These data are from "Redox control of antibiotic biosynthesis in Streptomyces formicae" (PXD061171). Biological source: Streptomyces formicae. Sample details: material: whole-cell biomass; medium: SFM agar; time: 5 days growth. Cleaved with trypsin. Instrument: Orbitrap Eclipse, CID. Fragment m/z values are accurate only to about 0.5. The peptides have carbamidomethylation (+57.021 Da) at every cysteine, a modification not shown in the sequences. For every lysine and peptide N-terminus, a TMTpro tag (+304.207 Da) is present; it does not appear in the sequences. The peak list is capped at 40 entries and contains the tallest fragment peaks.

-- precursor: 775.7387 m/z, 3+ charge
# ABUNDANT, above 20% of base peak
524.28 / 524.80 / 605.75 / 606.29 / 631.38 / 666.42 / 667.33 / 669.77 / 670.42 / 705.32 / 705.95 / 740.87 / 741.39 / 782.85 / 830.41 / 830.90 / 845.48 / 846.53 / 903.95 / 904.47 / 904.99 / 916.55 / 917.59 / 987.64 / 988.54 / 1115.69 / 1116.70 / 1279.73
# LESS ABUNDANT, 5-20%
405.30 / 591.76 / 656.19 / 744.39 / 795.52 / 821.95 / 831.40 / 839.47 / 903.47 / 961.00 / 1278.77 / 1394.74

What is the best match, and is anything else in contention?
1. VFDEHDYQAATITEILR (prob. 0.99)

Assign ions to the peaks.
b6^2 at 524.28; b7^2 at 605.75; y5 at 631.38; b3 at 666.42; b3 iso1 at 667.33; b8^2 at 669.77; b9^2 at 705.32; b10^2 at 740.87; y6 at 744.39; b11-NH3^2 or b11-H2O^2 at 782.85; b4 at 795.52; y14^2 at 830.90; y7 at 845.48; y7 iso1 at 846.53; y8 at 916.55; y8 iso1 at 917.59; y9 at 987.64; y9 iso1 at 988.54; y10 at 1115.69; y11 at 1278.77

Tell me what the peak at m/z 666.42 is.
Peak m/z 666.42 -> b3: the first 3 residues (VFD), charge 1+.

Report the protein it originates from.
Transcriptional regulator, TetR family (KY5_6526c, A0A291QJ81), residues 21 to 37.

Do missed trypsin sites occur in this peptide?
There are none.

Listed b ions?
b3, b4, b6, b7, b8, b9 and b10.